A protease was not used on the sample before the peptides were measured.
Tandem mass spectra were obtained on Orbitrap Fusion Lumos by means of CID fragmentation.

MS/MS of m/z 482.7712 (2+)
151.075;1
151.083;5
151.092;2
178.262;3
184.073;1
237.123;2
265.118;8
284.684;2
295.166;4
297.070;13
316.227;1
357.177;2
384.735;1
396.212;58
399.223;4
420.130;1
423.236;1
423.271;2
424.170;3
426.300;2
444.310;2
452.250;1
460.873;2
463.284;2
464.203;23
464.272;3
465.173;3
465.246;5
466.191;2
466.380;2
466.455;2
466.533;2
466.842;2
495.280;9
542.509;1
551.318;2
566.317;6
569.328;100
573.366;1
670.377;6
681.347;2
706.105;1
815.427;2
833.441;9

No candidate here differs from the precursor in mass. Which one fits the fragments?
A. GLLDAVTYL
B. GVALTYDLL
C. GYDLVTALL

Candidate A: GLLDAVTYL.

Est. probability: 99%
Fragment matches: 295.166 is y2, 396.212 is y3, 495.280 is y4, 566.317 is y5, 681.347 is y6, 399.223 is b4, 569.328 is b6, 670.377 is b7, 833.441 is b8, 452.250 is b5-H2O, 551.318 is b6-H2O, 815.427 is b8-H2O, 237.123 is TY-CO internal, 265.118 is TY internal